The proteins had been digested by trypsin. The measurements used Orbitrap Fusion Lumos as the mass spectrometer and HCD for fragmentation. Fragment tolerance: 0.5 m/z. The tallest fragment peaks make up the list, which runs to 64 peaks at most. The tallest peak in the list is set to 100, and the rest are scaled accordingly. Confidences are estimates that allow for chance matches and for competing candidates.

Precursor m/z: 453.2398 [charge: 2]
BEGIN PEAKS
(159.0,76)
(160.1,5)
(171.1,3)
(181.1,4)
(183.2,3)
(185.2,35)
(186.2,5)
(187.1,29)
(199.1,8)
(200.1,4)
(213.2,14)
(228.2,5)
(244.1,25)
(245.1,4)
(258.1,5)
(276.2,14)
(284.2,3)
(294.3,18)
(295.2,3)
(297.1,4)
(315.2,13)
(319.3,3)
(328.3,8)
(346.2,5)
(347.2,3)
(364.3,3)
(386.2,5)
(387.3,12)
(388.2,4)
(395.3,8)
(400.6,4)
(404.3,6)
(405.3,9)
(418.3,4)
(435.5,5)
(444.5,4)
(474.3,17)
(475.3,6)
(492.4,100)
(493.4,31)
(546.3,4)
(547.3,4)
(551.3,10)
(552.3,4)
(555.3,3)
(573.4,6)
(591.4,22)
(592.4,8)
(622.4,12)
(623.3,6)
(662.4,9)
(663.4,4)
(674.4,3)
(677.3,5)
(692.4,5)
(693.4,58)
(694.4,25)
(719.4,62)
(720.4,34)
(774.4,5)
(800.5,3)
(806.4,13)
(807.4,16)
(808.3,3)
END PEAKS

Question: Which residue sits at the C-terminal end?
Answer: The residue is lysine (K).

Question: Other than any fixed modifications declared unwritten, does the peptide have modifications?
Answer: Nope.

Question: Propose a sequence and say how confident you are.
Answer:
1) DAGAVPTFK 0.99

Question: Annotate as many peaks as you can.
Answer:
* 159.0 = a2
* 187.1 = b2
* 244.1 = b3
* 276.2 = y2-H2O
* 294.3 = y2
* 297.1 = b4-H2O
* 315.2 = b4
* 395.3 = y3
* 474.3 = y4-H2O
* 492.4 = y4
* 493.4 = y4 M+1
* 573.4 = y5-H2O
* 591.4 = y5
* 592.4 = y5 M+1
* 662.4 = y6
* 663.4 = y6 M+1
* 719.4 = y7
* 720.4 = y7 M+1

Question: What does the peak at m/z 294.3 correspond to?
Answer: For m/z 294.3, the assignment is y2: the last 2 residues (FK), charge 1+.

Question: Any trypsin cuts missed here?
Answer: No.

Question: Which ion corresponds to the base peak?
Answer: The peak at m/z 492.4 belongs to y4, i.e. the last 4 residues (PTFK), charge 1+.